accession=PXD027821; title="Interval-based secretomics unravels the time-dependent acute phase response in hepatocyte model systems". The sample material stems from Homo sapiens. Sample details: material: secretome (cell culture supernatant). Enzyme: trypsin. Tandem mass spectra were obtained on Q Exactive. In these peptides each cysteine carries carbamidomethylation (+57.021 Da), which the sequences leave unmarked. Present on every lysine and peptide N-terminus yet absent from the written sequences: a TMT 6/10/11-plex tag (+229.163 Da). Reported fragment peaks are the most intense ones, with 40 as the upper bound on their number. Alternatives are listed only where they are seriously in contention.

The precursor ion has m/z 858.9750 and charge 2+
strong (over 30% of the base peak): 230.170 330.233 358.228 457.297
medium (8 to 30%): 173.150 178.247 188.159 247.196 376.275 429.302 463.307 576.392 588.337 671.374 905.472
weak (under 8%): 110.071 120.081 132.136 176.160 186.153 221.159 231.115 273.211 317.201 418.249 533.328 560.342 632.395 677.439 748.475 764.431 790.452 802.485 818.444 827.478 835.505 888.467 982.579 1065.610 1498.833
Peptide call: QVMM(ox)FSATLSK, almost certain
Modified residues: oxidation on M4
Molecular formula: C70[13C]8H131N15[15N]2O21S2
Monoisotopic mass: 1715.9356 Da
Error: -0.1 ppm
Bond coverage: 10 of 10
Species: Homo sapiens
Order not shown by the fragments: none
What each peak is: 230.170: cleaved tag; 358.228: b1; 330.233: a1; 457.297: b2; 588.337: b3; 376.275: y1; 429.302: a2; 463.307: y2; 671.374: b4-CH4SO; 576.392: y3; 905.472: b6-CH4SO; 677.439: y4; 818.444: b5-CH4SO; 120.081: imm(F); 748.475: y5; 835.505: y6; 982.579: y7; 1065.610: y8-CH4SO; 560.342: a3; 231.115: internal VM